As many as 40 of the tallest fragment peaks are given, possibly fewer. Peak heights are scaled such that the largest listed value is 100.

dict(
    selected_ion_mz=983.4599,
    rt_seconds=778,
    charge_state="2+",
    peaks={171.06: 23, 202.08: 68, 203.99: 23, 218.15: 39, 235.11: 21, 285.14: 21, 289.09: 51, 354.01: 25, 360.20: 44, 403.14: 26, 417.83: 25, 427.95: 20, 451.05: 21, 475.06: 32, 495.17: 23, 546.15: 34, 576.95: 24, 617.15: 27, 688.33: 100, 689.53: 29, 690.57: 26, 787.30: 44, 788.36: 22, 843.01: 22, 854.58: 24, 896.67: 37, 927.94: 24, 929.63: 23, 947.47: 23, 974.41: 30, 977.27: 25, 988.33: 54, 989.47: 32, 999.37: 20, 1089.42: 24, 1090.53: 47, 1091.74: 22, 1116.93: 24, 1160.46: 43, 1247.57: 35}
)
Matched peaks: y2 218.15, y3 289.09, y4 360.20, y5 475.06, y6 546.15, y7 617.15, y8 688.33, y9 787.30, y11 988.33, y11^2 495.17, y12 1089.42, y13 1160.46, y14 1247.57, b2 202.08, b4 403.14, parent-18^2 974.41, y8 M+1 689.53, y9 M+1 788.36, y11 M+1 989.47
Proposed peptide: NSNSTSGASATSNVAAADAAAK
Confidence: 99%
Lower-ranked matches: none close
Theoretical neutral mass: 1964.9035 Da
Mass error: +0.9 ppm
Bond coverage: 14 of 21
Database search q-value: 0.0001
Source protein: Bobby sox (bbx, O61348)
Precursor neutral mass: 1964.905 Da
Residues the ladder does not order: N1-S2, N3-S4, T5-A8, S12-N13, A21-K22

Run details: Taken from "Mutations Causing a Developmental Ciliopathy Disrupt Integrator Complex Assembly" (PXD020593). The study's record names Drosophila melanogaster and Homo sapiens. Experimental condition: strain: S2. Cleaved with trypsin. Recorded on Orbitrap Fusion. The fragment scans are low resolution (about ±0.5 m/z).